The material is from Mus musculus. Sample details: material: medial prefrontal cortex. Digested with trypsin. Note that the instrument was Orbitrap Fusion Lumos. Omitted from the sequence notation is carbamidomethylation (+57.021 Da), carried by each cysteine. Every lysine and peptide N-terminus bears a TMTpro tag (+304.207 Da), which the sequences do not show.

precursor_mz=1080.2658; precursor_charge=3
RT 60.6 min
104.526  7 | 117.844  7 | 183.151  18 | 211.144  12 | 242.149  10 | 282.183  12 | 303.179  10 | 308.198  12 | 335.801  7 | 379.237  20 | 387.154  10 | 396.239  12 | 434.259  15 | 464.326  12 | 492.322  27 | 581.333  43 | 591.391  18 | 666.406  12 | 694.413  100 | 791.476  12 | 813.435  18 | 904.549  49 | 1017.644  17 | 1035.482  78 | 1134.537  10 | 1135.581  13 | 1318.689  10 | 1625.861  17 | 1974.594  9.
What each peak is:
m/z 183.151: LP-CO internal
m/z 211.144: LP internal
m/z 282.183: PLA internal
m/z 303.179: y2
m/z 308.198: PLP internal
m/z 379.237: PPLA internal
m/z 387.154: QEE internal
m/z 434.259: b1
m/z 492.322: PPLAL internal
m/z 581.333: b2
m/z 591.391: PPLALV internal
m/z 694.413: b3
m/z 791.476: b4
m/z 813.435: y14^2+
m/z 904.549: b5
m/z 1017.644: b6
m/z 1035.482: y8
m/z 1134.537: y9
m/z 1318.689: y11
m/z 1625.861: y14
First choice: EFLPILQEEPLPPLALVPFTEEEQR
Chance of being right: 90%
Mass error: +8.0 ppm; Share of listed intensity explained: 85%; Bond coverage: 11 of 24; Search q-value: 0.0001; Protein: GRB10-interacting GYF protein 2 (Gigyf2, Q6Y7W8); Observed mass: 3237.776 Da; Residues the ladder does not order: Q7-L11, P12-L14, A15-L16, P18-E23, Q24-R25